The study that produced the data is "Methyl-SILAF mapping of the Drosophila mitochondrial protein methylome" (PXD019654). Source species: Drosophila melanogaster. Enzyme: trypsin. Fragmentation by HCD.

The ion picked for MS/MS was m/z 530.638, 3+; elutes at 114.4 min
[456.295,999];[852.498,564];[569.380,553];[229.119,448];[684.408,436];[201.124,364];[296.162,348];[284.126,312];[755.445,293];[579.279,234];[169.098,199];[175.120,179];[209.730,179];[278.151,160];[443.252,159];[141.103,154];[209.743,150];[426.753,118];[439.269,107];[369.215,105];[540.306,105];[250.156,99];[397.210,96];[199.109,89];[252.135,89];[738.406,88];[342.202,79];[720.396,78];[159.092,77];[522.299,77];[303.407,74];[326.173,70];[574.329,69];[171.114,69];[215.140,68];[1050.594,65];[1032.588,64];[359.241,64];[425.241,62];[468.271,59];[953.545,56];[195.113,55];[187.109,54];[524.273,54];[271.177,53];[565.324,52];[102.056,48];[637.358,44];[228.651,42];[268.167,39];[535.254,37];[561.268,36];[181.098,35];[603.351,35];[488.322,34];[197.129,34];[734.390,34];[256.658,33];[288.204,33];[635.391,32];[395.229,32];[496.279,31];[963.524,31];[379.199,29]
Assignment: VELTPPTPADIPAIR
Posterior probability: 0.99
Mods: none
Bonds covered: 13 of 14
Source protein: ATP synthase subunit g (ATPsynG, Q9VKM3)
Location: 32-46
Species: Drosophila melanogaster
Neutral mass: 1588.892 Da
Ions assigned: 102.056: imm E, 141.103: int(PA-CO), 169.098: int(PA), 171.114: int(TP-CO), 175.120: y1, 181.098: int(TP-H2O), 195.113: int(PP), 197.129: int(LT-H2O), 199.109: int(TP), 201.124: a2, 215.140: int(LT), 228.651: y4(2+), 229.119: b2, 271.177: y2-NH3, 278.151: int(TPP-H2O), 284.126: int(PAD), 288.204: y2, 296.162: int(TPP), 326.173: int(DIP), 342.202: b3, 359.241: y3, 397.210: int(TPPT), 425.241: b4-H2O, 426.753: y8(2+), 439.269: y4-NH3, 443.252: b4, 456.295: y4, 468.271: y9-H2O(2+), 522.299: b5-H2O, 540.306: b5, 565.324: y11-H2O(2+), 569.380: y5, 574.329: y11(2+), 579.279: int(PPTPAD), 637.358: b6, 684.408: y6, 720.396: b7-H2O, 738.406: b7, 755.445: y7, 852.498: y8, 953.545: y9, 1032.588: y10-H2O, 1050.594: y10